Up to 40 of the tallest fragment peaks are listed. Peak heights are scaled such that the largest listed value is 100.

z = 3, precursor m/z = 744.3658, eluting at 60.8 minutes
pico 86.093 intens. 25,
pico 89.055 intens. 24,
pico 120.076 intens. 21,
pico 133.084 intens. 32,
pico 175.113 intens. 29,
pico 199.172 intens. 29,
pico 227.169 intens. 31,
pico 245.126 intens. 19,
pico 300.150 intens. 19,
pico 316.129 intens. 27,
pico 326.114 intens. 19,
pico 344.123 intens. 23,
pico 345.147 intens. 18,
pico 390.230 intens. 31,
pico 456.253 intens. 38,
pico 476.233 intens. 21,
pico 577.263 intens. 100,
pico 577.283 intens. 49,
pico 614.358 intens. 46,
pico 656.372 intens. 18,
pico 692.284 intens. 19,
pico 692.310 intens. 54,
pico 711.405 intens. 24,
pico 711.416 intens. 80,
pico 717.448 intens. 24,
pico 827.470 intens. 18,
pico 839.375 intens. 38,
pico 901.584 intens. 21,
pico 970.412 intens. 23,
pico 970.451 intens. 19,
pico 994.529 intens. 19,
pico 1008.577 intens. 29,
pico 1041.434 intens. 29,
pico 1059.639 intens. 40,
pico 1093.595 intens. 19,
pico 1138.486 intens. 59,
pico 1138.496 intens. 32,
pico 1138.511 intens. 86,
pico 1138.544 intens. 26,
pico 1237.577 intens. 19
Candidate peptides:
1. IIYLGSFAEVPAMFN[Deamidated]TWDR (90%)
Chemical formula: C105H151N23O29S
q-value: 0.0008
Precursor neutral mass: 2230.076 Da
Residues the ladder does not order: I1-E9, W17-R19
Fragment annotation: 476.233 [y3] | 577.263 [y4] | 692.310 [y5] | 839.375 [y6] | 970.412 [y7] | 994.529 [b9] | 1041.434 [y8] | 1093.595 [b10] | 1138.496 [y9] | 1237.577 [y10]

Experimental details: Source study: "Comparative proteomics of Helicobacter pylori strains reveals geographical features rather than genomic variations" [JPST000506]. Conditions of this sample: organism: Helicobacter pylori. Digestion protease: trypsin.